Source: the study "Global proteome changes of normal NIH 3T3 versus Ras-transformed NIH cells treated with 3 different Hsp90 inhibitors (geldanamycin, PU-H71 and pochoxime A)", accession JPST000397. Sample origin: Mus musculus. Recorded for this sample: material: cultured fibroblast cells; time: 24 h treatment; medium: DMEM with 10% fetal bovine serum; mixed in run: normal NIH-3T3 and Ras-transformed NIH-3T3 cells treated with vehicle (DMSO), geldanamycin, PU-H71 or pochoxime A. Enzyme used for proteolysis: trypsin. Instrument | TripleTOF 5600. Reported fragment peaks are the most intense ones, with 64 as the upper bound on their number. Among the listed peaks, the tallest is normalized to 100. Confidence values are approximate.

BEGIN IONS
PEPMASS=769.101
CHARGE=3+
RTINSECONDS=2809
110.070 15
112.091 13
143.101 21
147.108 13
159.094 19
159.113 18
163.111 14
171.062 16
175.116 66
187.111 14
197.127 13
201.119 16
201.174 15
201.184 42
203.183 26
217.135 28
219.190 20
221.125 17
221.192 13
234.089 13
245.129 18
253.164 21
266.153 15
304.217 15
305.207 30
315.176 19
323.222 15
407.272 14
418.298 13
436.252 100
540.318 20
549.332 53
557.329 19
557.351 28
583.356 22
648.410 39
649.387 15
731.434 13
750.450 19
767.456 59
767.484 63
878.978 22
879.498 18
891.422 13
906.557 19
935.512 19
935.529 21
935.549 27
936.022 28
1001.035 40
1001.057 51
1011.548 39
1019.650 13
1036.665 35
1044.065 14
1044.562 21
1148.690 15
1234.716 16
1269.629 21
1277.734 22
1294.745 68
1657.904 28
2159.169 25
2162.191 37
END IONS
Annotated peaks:
mz,ion
175.116,y1
557.351,y5
767.484,y7
1036.665,y9
583.356,y10++
1294.745,y11
1657.904,y14
878.978,y15++
935.529,y16++
436.252,b1
549.332,b2
648.410,b3
1011.548,b6
1269.629,b8
540.318,y5-NH3
750.450,y7-NH3
906.557,y8-NH3
1019.650,y9-NH3
1148.690,y10-NH3
1277.734,y11-NH3
731.434,b4-H2O
197.127,int(PV)
Top candidate: [iTRAQ8plex]-MLVTFDEELRPLPVSVR
How sure: 0.99
Modified residues: an iTRAQ 8-plex tag on the N-terminus
Molecular formula: C97[13C]7H173N26[15N]O29S
Cleavages seen: 9 of 16
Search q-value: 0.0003
Protein match: 26S proteasome non-ATPase regulatory subunit 2 (Psmd2, Q8VDM4)
Species: Mus musculus
Precursor neutral mass: 2304.281 Da
Stretches of unproven order: T4-D6, L9-R10, P11-L12, P13-V16